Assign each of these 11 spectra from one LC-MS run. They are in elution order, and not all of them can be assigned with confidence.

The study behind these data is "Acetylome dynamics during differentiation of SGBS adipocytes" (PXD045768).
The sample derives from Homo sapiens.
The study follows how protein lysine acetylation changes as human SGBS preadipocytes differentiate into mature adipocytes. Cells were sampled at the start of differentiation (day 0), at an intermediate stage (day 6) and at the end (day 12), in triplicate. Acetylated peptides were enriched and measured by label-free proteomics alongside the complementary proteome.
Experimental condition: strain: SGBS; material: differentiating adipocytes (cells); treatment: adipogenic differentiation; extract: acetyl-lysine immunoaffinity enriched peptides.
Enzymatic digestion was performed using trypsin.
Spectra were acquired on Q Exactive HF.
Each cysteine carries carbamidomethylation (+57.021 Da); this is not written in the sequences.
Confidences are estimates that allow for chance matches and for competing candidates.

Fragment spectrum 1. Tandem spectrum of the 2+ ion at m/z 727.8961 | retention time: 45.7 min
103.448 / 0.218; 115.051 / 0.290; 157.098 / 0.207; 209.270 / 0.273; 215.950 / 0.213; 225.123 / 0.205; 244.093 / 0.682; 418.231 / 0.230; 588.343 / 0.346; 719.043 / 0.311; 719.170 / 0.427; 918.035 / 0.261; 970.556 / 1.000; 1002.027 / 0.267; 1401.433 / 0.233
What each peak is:
115.051  b(2)
157.098  int(VG)
244.093  b(3)
418.231  y(4)
588.343  y(5)
970.556  y(9)
Best hit: GGEIQPVSVK(+42.01)VGDK 0.90
PTMs: acetylation on K10 | Precursor mass error: -0.0 ppm | Source protein: 10 kDa heat shock protein, mitochondrial (HSPE1, P61604) | Protein positions: 57-70

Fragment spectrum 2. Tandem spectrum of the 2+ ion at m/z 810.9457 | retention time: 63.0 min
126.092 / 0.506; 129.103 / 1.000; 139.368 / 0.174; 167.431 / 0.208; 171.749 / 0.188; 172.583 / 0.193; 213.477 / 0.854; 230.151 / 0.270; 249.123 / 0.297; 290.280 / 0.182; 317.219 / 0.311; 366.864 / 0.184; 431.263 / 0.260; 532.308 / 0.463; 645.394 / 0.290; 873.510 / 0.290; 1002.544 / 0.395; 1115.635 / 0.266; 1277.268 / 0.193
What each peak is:
126.092  imm K(ac)-17
129.103  y(1)-18
249.123  a(2)
317.219  y(2)
431.263  y(3)
532.308  y(4)
645.394  y(5)
873.510  y(7)
1002.544  y(8)
1115.635  y(9)
Best hit: EFTKLEEVLTNK(+42.01)K 0.99
PTMs: acetylation on K12 | Precursor mass error: -0.1 ppm | Source protein: Glutathione S-transferase omega-1 (GSTO1, P78417) | Protein positions: 149-161

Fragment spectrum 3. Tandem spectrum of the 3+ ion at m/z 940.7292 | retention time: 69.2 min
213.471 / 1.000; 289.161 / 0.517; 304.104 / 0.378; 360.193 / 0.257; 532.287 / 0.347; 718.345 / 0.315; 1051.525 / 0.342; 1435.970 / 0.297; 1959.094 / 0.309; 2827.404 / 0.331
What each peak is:
289.161  y(3)
360.193  y(4)
532.287  y(6)
718.345  y(8)
Best hit: IYCEDK(+42.01)QTFLQDCEDDGETAAGGR 0.55 or something unlisted 0.45

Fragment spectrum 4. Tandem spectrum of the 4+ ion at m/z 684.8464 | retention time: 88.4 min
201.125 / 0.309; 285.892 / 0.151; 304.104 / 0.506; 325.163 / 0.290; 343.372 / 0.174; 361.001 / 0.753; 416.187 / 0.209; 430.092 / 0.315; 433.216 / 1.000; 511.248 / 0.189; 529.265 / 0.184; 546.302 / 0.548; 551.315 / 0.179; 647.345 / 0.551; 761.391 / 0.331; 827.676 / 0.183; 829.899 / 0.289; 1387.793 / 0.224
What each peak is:
201.125  a(2)
416.187  y(4)-17
433.216  y(4)
511.248  b(5)-18
529.265  b(5)
546.302  y(5)
647.345  y(6)
761.391  y(7)
829.899  b(14)-18(2+)
Best hit: EVGKDVSDEK(+42.01)LRDYIWNTLNSGR 0.55 or something unlisted 0.45

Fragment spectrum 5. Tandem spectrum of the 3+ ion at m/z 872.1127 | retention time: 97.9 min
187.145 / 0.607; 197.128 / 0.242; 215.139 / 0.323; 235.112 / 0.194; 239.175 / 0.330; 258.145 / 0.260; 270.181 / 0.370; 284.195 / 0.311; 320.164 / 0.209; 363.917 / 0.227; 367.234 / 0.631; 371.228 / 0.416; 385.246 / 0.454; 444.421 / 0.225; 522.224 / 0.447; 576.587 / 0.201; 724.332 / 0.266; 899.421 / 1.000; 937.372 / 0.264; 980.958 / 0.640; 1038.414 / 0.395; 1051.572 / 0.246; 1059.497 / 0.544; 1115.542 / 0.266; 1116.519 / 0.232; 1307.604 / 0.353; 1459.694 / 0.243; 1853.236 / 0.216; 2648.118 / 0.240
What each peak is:
258.145  y(2)-18
270.181  int(GIV)
284.195  b(3)
367.234  b(4)-18
371.228  int(GIVT)
385.246  b(4)
522.224  y(4)
937.372  y(7)
1038.414  y(8)
1115.542  y(18)(2+)
1307.604  y(11)
Best hit: GILTLK(+42.01)YPIEHGIVTNWDDMEK 0.90
PTMs: acetylation on K6 | Precursor mass error: +0.5 ppm

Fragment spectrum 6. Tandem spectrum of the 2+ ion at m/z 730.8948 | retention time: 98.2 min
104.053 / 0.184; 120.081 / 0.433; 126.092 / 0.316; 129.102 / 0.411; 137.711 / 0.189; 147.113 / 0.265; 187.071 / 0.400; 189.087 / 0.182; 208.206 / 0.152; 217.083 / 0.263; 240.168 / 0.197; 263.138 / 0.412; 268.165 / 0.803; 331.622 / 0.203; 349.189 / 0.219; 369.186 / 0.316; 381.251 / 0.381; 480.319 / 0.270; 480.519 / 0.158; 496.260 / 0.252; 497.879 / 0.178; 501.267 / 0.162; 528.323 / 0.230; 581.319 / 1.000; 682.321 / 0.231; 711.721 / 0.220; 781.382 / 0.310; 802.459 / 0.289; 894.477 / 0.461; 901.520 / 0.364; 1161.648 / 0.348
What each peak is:
104.053  imm M
120.081  imm F
126.092  imm K(ac)-17
129.102  y(1)-18
147.113  y(1)
187.071  b(2)
268.165  int(PK(+42.01))
349.189  y(3)
381.251  int(IPK(+42.01))
480.319  int(PK(+42.01)LV)
496.260  y(4)
581.319  y(10)(2+)
682.321  y(6)
781.382  y(7)
894.477  y(8)
1161.648  y(10)
Best hit: EGIPK(+42.01)LVADFMAK 0.99
PTMs: acetylation on K5 | Precursor mass error: +0.4 ppm | Source protein: All-trans-retinol dehydrogenase [NAD(+)] ADH1B (ADH1B, P00325) | Protein positions: 327-339

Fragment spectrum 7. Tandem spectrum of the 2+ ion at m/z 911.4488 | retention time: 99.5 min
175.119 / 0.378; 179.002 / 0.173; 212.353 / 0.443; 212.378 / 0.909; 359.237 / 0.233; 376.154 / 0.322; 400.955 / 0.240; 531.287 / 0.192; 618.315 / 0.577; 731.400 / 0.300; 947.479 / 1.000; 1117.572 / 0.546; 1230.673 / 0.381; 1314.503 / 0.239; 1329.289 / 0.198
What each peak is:
175.119  y(1)
359.237  y(3)
376.154  b(3)
531.287  y(5)
618.315  y(6)
731.400  y(7)
947.479  y(9)
1117.572  y(10)
1230.673  y(11)
Best hit: DLM(+15.99)TDLK(+42.01)SEISGDLAR 0.99
PTMs: oxidation on M3 and acetylation on K7 | Precursor mass error: +0.2 ppm | Source protein: Annexin A6 (ANXA6, P08133) | Protein positions: 412-427

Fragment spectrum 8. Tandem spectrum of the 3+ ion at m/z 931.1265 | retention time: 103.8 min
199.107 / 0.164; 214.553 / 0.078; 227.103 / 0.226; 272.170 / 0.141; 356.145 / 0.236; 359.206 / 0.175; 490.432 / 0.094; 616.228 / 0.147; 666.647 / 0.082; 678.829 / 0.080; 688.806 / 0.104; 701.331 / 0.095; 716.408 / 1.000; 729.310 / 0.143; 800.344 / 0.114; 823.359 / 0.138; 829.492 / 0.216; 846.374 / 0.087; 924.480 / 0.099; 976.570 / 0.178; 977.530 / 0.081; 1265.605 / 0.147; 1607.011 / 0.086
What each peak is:
199.107  int(PE-28)
227.103  int(PE)
272.170  y(2)
356.145  int(PEE)
359.206  y(3)
616.228  int(PEEME)
678.829  b(12)(2+)
716.408  y(6)
729.310  int(PEEMEL)
829.492  y(7)
976.570  y(8)
Best hit: AVPEEMELAKEEK(+42.01)CEFLPFLSPR 0.50 or AVPEEMELAK(+42.01)EEKCEFLPFLSPR 0.35 or something unlisted 0.15
The fragments leave the site open.
Source protein: Dihydropyrimidine dehydrogenase [NADP(+)] (DPYD, Q12882) | Protein positions: 372-394

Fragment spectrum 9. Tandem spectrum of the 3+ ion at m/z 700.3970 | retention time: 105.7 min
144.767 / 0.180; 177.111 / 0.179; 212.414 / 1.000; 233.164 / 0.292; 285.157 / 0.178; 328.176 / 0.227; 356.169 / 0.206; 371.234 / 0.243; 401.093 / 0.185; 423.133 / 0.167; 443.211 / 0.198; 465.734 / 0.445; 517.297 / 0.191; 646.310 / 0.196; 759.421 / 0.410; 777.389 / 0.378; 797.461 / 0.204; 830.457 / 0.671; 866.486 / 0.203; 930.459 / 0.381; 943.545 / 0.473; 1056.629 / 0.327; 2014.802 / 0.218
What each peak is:
233.164  a(2)
285.157  int(NK(+42.01))
371.234  y(3)-17
443.211  int(AELE)
465.734  b(7)(2+)
517.297  y(4)
646.310  b(5)
759.421  y(6)
830.457  y(7)
930.459  b(7)
943.545  y(8)
1056.629  y(9)
Best hit: FLEQQNK(+42.01)ILLAELEQLK 0.90
PTMs: acetylation on K7 | Precursor mass error: +0.8 ppm | Source protein: Vimentin (VIM, P08670) | Protein positions: 123-139

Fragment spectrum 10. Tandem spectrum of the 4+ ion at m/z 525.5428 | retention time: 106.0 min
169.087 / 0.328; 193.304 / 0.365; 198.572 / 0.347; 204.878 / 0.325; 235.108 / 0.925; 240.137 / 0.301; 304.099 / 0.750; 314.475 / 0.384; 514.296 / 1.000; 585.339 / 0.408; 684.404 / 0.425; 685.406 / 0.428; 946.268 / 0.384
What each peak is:
235.108  a(2)
514.296  y(4)
585.339  y(5)
684.404  y(6)
Best hit: DFLAGGVAAAISK(+42.01)TAVAPIER 0.55 or something unlisted 0.45

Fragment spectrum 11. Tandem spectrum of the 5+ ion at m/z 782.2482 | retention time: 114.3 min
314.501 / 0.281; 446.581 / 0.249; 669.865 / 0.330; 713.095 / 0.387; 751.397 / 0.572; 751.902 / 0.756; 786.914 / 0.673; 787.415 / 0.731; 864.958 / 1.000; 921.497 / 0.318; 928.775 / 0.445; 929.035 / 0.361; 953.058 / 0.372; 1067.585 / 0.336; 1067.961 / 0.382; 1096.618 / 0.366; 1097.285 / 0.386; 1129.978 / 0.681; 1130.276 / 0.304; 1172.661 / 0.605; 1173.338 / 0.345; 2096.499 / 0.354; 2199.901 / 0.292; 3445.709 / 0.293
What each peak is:
669.865  y(11)(2+)
751.397  y(12)(2+)
751.902  y(12)(2+)+i
786.914  y(13)(2+)
787.415  y(13)(2+)+i
864.958  y(15)(2+)
921.497  y(16)(2+)
1096.618  y(29)(3+)
Best hit: VPPVQVSPLIKLGRYSALFLGVAYGATRYNYLKPR 0.60 or something unlisted 0.40